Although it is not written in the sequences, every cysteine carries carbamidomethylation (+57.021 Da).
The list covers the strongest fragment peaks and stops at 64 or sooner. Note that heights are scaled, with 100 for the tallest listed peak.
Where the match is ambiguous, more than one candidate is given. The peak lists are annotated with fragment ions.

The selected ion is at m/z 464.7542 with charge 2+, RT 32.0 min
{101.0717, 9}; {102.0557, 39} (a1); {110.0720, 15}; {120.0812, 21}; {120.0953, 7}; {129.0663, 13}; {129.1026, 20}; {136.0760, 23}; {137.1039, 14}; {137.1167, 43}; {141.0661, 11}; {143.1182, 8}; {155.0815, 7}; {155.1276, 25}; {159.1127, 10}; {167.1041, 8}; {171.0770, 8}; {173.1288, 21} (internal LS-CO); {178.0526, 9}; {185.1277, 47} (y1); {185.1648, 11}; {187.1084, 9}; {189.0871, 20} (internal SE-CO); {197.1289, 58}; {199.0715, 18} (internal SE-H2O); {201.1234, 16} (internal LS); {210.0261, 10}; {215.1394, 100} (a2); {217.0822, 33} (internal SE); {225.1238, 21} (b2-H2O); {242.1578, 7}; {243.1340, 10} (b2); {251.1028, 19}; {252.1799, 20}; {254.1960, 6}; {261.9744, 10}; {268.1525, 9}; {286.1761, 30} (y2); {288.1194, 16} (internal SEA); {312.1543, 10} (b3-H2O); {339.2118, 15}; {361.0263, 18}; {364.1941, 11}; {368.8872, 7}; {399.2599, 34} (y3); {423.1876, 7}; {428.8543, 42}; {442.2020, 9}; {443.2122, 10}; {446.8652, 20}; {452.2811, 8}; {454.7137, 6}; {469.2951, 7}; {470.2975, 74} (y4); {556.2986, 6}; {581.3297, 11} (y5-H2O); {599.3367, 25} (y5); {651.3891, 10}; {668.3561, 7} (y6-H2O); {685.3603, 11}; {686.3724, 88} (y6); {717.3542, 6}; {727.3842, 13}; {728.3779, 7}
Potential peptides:
- ELSEALTR[Label:13C(6)15N(4)] - 99%
Modified residues: a heavy SILAC label on R8
Elemental formula: C32[13C]6H67N7[15N]4O15
Precursor neutral mass: 927.494 Da

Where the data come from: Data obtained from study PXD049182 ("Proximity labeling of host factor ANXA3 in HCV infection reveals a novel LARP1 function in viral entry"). The sample: organism: Homo sapiens; hepatitis C virus; strain: Huh7.5; material: cell lysate streptavidin pull-down; extract: biotinylated proteins, streptavidin enrichment, in-gel trypsin digest. Proteins were cut into peptides with trypsin. Data were collected with HCD fragmentation on Q Exactive.